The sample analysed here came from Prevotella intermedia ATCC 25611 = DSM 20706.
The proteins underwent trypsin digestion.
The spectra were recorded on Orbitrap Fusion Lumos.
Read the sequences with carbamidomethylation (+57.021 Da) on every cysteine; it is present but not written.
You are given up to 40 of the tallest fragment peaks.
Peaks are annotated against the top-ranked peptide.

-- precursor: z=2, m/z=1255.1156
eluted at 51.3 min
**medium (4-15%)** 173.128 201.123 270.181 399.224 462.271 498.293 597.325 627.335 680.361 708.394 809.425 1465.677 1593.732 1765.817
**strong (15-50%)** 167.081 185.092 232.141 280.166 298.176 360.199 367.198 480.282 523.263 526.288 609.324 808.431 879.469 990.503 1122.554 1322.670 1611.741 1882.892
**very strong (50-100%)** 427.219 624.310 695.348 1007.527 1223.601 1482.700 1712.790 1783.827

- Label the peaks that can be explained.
  y2 at 232.14, y3 at 360.20, y4 at 523.26, y5 at 624.31, y6 at 695.35, y7 at 808.43, y8 at 879.47, y9 at 1007.53, y10 at 1122.55, y11 at 1223.60, y12 at 1322.67, y13 at 1482.70, y14 at 1611.74, y15 at 1712.79, y16 at 1783.83, y17 at 1882.89, b2 at 201.12, b3 at 298.18, b5 at 498.29, b6 at 627.34, y9-NH3 at 990.50, y13-NH3 at 1465.68, y14-H2O at 1593.73, y16-H2O at 1765.82, b3-H2O at 280.17, b4-H2O at 367.20, b5-H2O at 480.28, b6-H2O at 609.32, b7-H2O at 708.39, a2 at 173.13, a3 at 270.18, int. PS-H2O at 167.08, int. PS at 185.09, int. PSIE at 427.22, int. PSIEV at 526.29, int. PSIEVA at 597.33

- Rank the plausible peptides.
    SLPSIEVATECVTDQALATYQGR (99%)

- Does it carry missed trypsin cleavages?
  The peptide contains none.

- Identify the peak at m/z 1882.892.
  You are looking at y17 at m/z 1882.892, which corresponds to the last 17 residues (VATECVTDQALATYQGR), charge 1+.